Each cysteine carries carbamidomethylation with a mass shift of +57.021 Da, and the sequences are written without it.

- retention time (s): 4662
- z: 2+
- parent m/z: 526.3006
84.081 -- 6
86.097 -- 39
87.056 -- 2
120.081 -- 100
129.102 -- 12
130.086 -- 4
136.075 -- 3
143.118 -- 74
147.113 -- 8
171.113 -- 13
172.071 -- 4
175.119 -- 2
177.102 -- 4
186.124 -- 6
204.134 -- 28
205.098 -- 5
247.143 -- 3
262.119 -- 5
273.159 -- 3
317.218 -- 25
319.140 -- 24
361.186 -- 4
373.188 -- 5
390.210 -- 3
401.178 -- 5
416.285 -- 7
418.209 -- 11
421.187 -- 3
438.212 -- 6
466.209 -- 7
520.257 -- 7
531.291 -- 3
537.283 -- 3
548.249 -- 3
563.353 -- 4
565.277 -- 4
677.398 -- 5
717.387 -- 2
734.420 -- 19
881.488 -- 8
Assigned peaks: 147.113 y1 +K, 204.134 y2 +G, 317.218 y3 +I, 416.285 y4 +V, 563.353 y5 +F, 677.398 y6 +N, 734.420 y7 +G, 881.488 y8 +F, 171.113 b2 +GL, 129.102 y1-H2O, 130.086 y1-NH3, 186.124 y2-H2O, 717.387 y7-NH3, 143.118 a2, 172.071 internal GN, 177.102 internal FG-CO, 205.098 internal FG, 247.143 internal FV, 262.119 internal NF, 319.140 internal FGN, 361.186 internal NFV, 418.209 internal GNFV, 466.209 internal FGNF, 84.081 immonium K-NH3, 86.097 immonium L/I, 87.056 immonium N, 120.081 immonium F
Proposed sequence: GLFGNFVIGK
ID confidence: 0.99
Modified residues: none
Elemental formula: C51H78N12O12
Monoisotopic mass: 1050.5862 Da
Precursor mass error: +0.4 ppm
Bond coverage: 8 of 9
Source protein: Cadherin (DPMN_007529, A0A9D4MXI7)
Observed mass: 1050.587 Da
Stretches of unproven order: G1-L2

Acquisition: Taxon: Dreissena polymorpha. Protein digestion was performed with trypsin. Instrument = Q Exactive HF.